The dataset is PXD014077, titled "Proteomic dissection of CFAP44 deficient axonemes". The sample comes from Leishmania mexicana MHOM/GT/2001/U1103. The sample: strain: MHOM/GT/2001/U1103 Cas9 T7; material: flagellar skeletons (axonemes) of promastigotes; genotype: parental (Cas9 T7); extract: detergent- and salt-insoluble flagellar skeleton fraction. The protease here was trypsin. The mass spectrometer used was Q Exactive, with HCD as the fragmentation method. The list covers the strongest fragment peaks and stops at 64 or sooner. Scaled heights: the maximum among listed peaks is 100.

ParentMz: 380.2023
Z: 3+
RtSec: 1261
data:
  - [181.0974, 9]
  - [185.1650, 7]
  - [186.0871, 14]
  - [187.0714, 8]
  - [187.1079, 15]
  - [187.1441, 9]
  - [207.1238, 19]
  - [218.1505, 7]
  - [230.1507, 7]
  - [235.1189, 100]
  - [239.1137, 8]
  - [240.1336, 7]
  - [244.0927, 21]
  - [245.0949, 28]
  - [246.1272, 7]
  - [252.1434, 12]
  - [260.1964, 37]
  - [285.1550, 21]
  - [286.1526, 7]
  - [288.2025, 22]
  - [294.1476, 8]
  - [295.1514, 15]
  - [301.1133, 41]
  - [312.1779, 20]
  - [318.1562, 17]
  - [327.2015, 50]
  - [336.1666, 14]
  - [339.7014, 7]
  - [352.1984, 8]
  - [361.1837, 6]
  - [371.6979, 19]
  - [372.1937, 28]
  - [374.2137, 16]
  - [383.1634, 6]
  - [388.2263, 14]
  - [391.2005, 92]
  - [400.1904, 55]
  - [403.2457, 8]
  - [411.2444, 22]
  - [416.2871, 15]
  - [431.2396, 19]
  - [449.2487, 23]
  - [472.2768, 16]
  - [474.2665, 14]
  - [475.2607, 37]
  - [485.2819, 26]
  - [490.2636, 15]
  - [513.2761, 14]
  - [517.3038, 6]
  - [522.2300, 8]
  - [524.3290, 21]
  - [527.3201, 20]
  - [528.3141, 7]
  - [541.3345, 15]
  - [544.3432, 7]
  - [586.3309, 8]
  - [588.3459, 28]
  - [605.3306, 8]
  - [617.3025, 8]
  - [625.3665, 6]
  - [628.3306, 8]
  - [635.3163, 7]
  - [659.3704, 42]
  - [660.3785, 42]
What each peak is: 294.15 -> y2 +M(ox)K | 391.20 -> y3 +P | 605.33 -> y5 +TI | 371.70 -> y6++ +H | 635.32 -> b6 | 318.16 -> b6++ | 230.15 -> y2-CH4SO | 327.20 -> y3-CH4SO | 541.33 -> y5-CH4SO | 339.70 -> y6-CH4SO++ | 617.30 -> b6-H2O
Candidate peptides:
1. IGEPHTIPM(ox)K, 0.90
Modifications: oxidation on M9
Explained intensity: 19%
Bonds covered: 5 of 9
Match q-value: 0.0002
Stretches of unproven order: I1-P4, M9-K10